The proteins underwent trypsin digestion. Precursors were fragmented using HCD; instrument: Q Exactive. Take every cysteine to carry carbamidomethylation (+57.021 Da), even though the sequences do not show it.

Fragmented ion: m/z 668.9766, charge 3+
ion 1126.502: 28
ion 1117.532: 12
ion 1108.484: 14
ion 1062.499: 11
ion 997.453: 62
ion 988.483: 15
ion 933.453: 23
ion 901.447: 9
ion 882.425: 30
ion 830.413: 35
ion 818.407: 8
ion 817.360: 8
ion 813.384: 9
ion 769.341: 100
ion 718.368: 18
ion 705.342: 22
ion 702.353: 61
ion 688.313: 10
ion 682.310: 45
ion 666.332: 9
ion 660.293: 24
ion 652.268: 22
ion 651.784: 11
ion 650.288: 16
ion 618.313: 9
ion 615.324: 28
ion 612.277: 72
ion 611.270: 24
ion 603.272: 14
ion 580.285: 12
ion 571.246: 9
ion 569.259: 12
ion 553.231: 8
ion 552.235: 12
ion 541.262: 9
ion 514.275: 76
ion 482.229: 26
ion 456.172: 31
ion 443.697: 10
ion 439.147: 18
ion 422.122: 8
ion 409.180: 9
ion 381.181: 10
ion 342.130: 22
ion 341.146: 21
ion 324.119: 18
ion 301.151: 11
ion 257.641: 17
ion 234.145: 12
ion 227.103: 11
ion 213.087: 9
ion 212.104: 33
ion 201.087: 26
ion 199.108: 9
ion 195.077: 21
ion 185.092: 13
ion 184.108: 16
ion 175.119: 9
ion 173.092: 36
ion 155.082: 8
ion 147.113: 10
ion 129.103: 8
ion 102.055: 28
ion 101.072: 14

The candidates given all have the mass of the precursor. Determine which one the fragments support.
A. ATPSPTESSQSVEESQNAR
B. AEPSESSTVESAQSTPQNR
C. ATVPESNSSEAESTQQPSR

B. A count of matched b and y ions gives 2 for A, 10 for B and 3 for C.

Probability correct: 99%
Fragment ions:
- 101.072: imm(Q)
- 102.055: imm(E)
- 173.092: a2
- 175.119: y1
- 201.087: b2
- 257.641: y4++
- 514.275: y4
- 615.324: y5
- 702.353: y6
- 813.384: y7-NH3
- 830.413: y7
- 901.447: y8
- 988.483: y9
- 1117.532: y10
Further peaks fit a co-eluting peptide: NPEDLSAETM[+15.9949]SK (2+), giving y1 147.113, b2 212.104, y2 234.145, b3 341.146, y3 381.181, b4 456.172, y4 482.229, b5 569.259, y5 611.270, y6 682.310, y7 769.341, y8 882.425, y9 997.453, y10 1126.502